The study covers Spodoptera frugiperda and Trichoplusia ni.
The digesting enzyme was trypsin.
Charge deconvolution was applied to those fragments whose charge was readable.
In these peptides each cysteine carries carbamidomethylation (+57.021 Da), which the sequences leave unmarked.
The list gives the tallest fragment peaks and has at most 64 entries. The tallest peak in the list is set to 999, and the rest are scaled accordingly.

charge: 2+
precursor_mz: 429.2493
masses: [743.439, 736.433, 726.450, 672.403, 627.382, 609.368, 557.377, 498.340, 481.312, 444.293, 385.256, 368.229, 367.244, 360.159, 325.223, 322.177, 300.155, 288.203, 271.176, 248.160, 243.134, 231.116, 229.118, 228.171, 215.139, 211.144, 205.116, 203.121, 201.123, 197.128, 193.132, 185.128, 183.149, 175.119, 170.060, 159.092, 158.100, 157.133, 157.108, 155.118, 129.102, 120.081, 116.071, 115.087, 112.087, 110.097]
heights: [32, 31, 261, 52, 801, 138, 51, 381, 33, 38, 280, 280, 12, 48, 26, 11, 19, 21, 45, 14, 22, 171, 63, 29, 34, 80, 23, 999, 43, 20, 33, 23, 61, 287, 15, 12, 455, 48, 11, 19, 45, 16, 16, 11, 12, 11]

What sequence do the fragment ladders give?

The precursor ion (m/z 429.2493, charge 2+) has a neutral mass of 856.484 Da.

The y series goes from the C-terminus, and its starting value is water plus a proton (19.018):
y1 175.119: +156.101 = R
y2 288.203: +113.084 = L/I
y3 385.256: +97.053 = P
y4 498.340: +113.084 = L/I
y6 726.450: +228.110 = maybe D + L/I, or E + V, or M + P; order not shown
Interval from the last y ion to the full peptide (MH+): 131.04 = M

Putting the steps together: M[228.110]LPLR. This is not a full sequence. L stands for leucine or isoleucine, which have the same mass.

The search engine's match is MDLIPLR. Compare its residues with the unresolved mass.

Gap 228.110 -> DL (228.111)
Its calculated mass is 856.484 Da, and the precursor gives 856.484.

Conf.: 98%
Peak labels:
112.09	imm R-NH3
157.11	y1-H2O
175.12	y1
271.18	y2-NH3
288.20	y2
360.16	b3
367.24	y3-H2O
368.23	y3-NH3
385.26	y3
481.31	y4-NH3
498.34	y4
726.45	y6